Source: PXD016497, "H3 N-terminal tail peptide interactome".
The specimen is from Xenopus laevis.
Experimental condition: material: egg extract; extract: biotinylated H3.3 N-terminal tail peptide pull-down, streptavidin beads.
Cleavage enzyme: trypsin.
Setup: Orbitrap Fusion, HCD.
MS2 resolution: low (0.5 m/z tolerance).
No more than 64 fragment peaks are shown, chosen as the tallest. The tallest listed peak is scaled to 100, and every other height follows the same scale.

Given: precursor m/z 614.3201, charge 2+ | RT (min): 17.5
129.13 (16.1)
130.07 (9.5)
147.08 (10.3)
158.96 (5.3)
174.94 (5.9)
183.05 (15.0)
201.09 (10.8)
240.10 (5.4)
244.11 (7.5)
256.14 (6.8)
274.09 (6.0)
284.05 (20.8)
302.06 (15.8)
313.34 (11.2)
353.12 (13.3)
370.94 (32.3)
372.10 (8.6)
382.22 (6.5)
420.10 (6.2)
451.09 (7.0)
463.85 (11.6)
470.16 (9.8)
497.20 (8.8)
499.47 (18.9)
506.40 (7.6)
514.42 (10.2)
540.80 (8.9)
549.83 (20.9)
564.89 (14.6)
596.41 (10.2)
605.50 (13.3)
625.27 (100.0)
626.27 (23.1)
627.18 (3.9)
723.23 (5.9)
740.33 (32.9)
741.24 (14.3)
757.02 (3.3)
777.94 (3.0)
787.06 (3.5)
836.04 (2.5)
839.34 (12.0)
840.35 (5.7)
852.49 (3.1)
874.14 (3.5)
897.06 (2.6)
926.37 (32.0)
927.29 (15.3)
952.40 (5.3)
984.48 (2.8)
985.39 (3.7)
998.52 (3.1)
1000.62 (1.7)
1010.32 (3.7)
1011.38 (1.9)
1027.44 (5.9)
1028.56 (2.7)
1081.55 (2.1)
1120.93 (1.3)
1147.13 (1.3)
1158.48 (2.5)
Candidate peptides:
1) [Acetyl]-SATSVDPQRPK [99%]
Molecular formula: C51H86N16O19 | Explained intensity: 73% | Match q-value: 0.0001 | Residues whose order the peaks leave open: P7-R9
Fragment assignments:
129.13 (16.1) y1-H2O
130.07 (9.5) unassigned
147.08 (10.3) y1
158.96 (5.3) unassigned
174.94 (5.9) unassigned
183.05 (15.0) b2-H2O
201.09 (10.8) b2
240.10 (5.4) unassigned
244.11 (7.5) y2
256.14 (6.8) unassigned
274.09 (6.0) a3
284.05 (20.8) b3-H2O
302.06 (15.8) b3
313.34 (11.2) y5++
353.12 (13.3) unassigned
370.94 (32.3) y6++ or b4-H2O
372.10 (8.6) unassigned
382.22 (6.5) y3-H2O
420.10 (6.2) y7++
451.09 (7.0) unassigned
463.85 (11.6) y8++
470.16 (9.8) b5-H2O
497.20 (8.8) unassigned
499.47 (18.9) unassigned
506.40 (7.6) unassigned
514.42 (10.2) y9++
540.80 (8.9) unassigned
549.83 (20.9) y10++
564.89 (14.6) unassigned
596.41 (10.2) unassigned
605.50 (13.3) parent-H2O++
625.27 (100.0) y5
626.27 (23.1) y5 isotope
627.18 (3.9) unassigned
723.23 (5.9) y6-NH3
740.33 (32.9) y6
741.24 (14.3) y6 isotope
757.02 (3.3) unassigned
777.94 (3.0) unassigned
787.06 (3.5) unassigned
836.04 (2.5) unassigned
839.34 (12.0) y7
840.35 (5.7) y7 isotope
852.49 (3.1) unassigned
874.14 (3.5) unassigned
897.06 (2.6) unassigned
926.37 (32.0) y8
927.29 (15.3) y8 isotope
952.40 (5.3) unassigned
984.48 (2.8) b9
985.39 (3.7) unassigned
998.52 (3.1) unassigned
1000.62 (1.7) unassigned
1010.32 (3.7) y9-NH3
1011.38 (1.9) y9-NH3 isotope
1027.44 (5.9) y9
1028.56 (2.7) y9 isotope
1081.55 (2.1) unassigned
1120.93 (1.3) unassigned
1147.13 (1.3) unassigned
1158.48 (2.5) unassigned